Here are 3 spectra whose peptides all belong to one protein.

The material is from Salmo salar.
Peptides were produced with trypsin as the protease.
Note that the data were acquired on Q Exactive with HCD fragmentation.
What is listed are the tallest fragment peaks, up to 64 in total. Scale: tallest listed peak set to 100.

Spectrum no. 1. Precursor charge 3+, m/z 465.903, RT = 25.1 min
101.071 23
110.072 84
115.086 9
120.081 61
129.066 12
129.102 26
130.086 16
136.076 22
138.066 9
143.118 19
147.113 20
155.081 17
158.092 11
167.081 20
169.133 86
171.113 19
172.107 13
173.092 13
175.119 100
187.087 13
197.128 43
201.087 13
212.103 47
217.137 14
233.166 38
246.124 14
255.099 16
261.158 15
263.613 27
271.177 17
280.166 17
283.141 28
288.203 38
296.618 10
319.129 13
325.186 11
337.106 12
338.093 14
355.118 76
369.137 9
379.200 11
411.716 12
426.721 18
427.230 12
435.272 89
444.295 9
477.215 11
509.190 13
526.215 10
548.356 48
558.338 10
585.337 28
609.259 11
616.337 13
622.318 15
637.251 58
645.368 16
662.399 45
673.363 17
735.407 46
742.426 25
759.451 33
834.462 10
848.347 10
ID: C[+57.0215]GHPGQPNIFIR
Conf.: 99%
Assigned peaks:
175.119,y1+
435.272,y3+
110.072,H immonium
355.118,b3+
120.081,F immonium
637.251,b6+
548.356,y4+
212.103,int. PN
662.399,y5+
288.203,y2+
233.166,int. IF-CO
759.451,y6+
585.337,int. PNIFI
283.141,int. PGQ
742.426,y6-NH3+
101.071,Q immonium
155.081,int. PG
271.177,y2-NH3+
645.368,y5-NH3+
255.099,b5++
261.158,int. IF
509.190,b5+
319.129,b6++
337.106,b3-H2O+
325.186,int. PNI
609.259,a6+
158.092,y1-NH3+
848.347,b8+

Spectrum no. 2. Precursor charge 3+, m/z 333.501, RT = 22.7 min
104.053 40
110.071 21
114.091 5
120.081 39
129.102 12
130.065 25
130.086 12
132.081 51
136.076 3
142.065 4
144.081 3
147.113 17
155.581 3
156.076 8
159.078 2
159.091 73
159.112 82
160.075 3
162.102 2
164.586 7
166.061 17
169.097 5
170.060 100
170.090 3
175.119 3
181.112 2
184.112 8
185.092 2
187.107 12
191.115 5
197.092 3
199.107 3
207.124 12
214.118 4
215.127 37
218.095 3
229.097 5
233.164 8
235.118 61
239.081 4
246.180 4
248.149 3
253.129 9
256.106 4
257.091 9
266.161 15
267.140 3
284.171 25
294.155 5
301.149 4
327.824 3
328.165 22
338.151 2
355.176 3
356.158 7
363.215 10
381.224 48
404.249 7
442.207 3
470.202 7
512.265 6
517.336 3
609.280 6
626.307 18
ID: WSVNMPHK
Conf.: 99%
Assigned peaks:
159.091,W immonium
381.224,y3+
104.053,M immonium
284.171,y2+
110.071,H immonium
626.307,y5+
147.113,y1+
266.161,y2-H2O+
129.102,y1-H2O+
130.086,y1-NH3+
363.215,y3-H2O+
470.202,b4-NH3+
609.280,y5-NH3+
512.265,y4+
191.115,y3++
256.106,b2-H2O+
301.149,int. SVN
355.176,b3-H2O+
327.824,p-NH3+++

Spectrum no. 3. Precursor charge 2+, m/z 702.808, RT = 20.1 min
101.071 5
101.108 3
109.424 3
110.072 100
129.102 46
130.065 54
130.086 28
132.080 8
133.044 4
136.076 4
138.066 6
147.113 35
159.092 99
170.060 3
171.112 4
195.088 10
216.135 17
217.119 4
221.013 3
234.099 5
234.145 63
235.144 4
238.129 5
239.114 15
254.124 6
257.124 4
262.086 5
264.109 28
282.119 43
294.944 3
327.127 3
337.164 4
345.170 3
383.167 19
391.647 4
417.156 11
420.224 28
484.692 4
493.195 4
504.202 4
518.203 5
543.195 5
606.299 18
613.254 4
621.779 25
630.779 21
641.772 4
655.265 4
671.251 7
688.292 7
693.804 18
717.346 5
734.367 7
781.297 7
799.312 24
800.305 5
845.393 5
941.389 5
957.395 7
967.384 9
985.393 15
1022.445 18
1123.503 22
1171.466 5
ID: SGHTC[+57.0215]QQWWSK
Conf.: 99%
Assigned peaks:
110.072,H immonium
159.092,W immonium
234.145,y2+
129.102,y1-H2O+
282.119,b3+
147.113,y1+
130.086,y1-NH3+
264.109,b3-H2O+
420.224,y3+
621.779,y9-H2O++
799.312,b7+
1123.503,y8+
630.779,y9++
383.167,b4+
606.299,y4+
1022.445,y7+
693.804,p-H2O++
216.135,y2-H2O+
239.114,int. HT
985.393,b8+
417.156,int. C[+57.0215]QQ
195.088,int. GH
967.384,b8-H2O+
671.251,b6+
781.297,b7-H2O+
734.367,y5+
957.395,a8+
254.124,a3+
717.346,y5-NH3+
543.195,b5+
1171.466,b9+
101.071,Q immonium
518.203,int. TC[+57.0215]QQ
262.086,int. TC[+57.0215]
845.393,y6-NH3+
133.044,C(cam) immonium
391.647,b7-NH3++
484.692,b8-NH3++
493.195,b8++
257.124,int. QQ
217.119,y2-NH3+
101.108,K immonium
327.127,b6-H2O++

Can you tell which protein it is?
Hepatocyte growth factor-like protein isoform X1 (LOC106566001, A0A1S3LE48).

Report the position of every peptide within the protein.
SGHTCQQWWSK (128-138), WSVNMPHK (414-421), CGHPGQPNIFIR (704-715).

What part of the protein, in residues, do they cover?
In residues: 31 of 730, or 4%.